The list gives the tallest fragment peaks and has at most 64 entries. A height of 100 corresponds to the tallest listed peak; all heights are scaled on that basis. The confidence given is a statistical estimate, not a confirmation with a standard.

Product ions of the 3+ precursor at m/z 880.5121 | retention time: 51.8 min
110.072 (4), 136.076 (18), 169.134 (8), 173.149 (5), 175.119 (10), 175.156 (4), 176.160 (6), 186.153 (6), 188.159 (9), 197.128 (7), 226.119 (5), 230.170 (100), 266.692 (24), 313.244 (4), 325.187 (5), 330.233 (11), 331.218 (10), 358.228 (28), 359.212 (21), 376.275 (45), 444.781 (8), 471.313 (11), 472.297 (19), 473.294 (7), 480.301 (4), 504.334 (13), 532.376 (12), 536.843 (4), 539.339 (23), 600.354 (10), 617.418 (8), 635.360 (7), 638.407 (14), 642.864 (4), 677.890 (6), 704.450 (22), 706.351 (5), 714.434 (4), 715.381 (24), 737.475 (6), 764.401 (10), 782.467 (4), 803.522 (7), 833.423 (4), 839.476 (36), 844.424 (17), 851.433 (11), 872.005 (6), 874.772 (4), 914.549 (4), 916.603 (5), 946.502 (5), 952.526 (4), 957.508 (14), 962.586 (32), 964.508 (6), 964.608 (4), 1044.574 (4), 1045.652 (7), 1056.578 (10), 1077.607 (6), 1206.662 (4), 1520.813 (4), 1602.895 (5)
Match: (+229.16)-ELYESILQK(+229.16)DPQVVYK(+229.16)
Chance of being right: 0.99
Other candidates: none close
Chemical formula: C114[13C]12H202N23[15N]3O34
Precursor mass error: -1.7 ppm
Explained intensity: 50%
Bonds covered: 11 of 15
Taxon: Mus musculus
Observed mass: 2638.514 Da
Assignments: 136.076 -> imm. Y; 230.170 -> intact tag; 325.187 -> int PQV; 331.218 -> a1; 359.212 -> b1; 376.275 -> y1; 472.297 -> b2; 539.339 -> y2; 635.360 -> b3; 638.407 -> y3; 714.434 -> int LQK(+229.16)D; 737.475 -> y4; 764.401 -> b4; 833.423 -> b5-H2O; 839.476 -> b10 2+; 851.433 -> b5; 946.502 -> b6-H2O; 962.586 -> y6; 1077.607 -> b7

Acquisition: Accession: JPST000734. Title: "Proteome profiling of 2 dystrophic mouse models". Origin (species): Mus musculus. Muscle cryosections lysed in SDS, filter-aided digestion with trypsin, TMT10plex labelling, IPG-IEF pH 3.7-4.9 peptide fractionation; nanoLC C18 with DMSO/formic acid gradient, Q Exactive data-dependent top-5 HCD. Conditions of this sample: strain: C57BL/6 background; material: tibialis anterior muscle; health: mixed: healthy and Duchenne muscular dystrophy models; multiplexed genotypes: wild type, mdx, mdx52 (3 mice each); fraction: IEF fraction 57. The protease used was trypsin. The fragmentation method was HCD, and the measurements were made on Q Exactive.